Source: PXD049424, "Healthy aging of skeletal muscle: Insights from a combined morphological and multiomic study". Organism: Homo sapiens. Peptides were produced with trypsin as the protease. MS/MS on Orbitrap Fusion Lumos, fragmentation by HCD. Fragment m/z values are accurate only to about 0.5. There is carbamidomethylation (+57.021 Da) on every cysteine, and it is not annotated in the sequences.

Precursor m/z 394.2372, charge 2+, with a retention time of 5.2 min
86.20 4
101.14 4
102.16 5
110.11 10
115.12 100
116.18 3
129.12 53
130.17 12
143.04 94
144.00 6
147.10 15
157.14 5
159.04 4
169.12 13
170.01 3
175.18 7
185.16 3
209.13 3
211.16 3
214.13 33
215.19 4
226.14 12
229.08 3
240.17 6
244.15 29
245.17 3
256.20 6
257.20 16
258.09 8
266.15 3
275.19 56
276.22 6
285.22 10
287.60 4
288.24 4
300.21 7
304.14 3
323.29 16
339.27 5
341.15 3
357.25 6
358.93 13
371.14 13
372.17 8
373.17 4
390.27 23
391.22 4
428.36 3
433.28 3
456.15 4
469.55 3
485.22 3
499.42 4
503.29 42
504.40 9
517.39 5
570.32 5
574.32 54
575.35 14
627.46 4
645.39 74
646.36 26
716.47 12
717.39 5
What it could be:
1) AAAALDKK, 0.99
Formula: C34H62N10O11; Monoisotopic mass: 786.4600 Da; Precursor mass error: -0.1 ppm; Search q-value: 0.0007; Observed mass: 786.460 Da; Peptide ends: one end was not made by the enzyme; Order not shown by the fragments: none
Marked peaks: a2 (115.12), b2 (143.04), y6 (645.39), y2 (275.19), y5 (574.32), y1-H2O (129.12), y4 (503.29), b3 (214.13), y6 M+1 (646.36), y3 (390.27), y2-H2O or a4 (257.20), y6++ (323.29), y1 (147.10), y5 M+1 (575.35), y7++ (358.93), y7 (716.47), b4 (285.22), y4 M+1 (504.40), y7 M+1 (717.39), y3 M+1 (391.22), y6-H2O (627.46), Imm-L/I (86.20)